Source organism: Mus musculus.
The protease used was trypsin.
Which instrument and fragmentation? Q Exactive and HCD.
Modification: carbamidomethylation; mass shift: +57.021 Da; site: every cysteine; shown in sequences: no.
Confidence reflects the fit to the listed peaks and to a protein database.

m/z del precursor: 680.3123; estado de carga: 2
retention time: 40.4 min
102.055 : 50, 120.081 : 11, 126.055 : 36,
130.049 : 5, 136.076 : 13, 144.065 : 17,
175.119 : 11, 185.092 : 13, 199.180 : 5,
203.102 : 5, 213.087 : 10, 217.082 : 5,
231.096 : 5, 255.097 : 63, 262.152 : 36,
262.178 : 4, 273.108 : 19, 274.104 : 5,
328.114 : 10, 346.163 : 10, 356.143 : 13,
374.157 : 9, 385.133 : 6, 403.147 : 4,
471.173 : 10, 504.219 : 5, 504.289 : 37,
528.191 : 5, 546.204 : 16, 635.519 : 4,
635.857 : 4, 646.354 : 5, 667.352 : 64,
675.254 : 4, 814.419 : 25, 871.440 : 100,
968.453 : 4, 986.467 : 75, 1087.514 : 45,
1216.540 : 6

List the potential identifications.
(+42.01)-TETDGFYK(+114.04)SR [99%]

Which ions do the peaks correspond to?
immonium E: 102.055
immonium F: 120.081
immonium Y: 136.076
b1: 144.065
y1: 175.119
int. ET-CO: 203.102
int. ET-H2O: 213.087
int. TD: 217.082
int. ET: 231.096
b2-H2O: 255.097
y2: 262.152
b2: 273.108
int. TDG: 274.104
a3: 346.163
b3-H2O: 356.143
b3: 374.157
int. ETDG: 403.147
b4-H2O: 471.173
y3: 504.289
b5-H2O: 528.191
b5: 546.204
y4: 667.352
y5: 814.419
y6: 871.440
y7-H2O: 968.453
y7: 986.467
y8: 1087.514

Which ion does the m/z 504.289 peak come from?
That peak, m/z 504.289, is y3: the last 3 residues (KSR), charge 1+.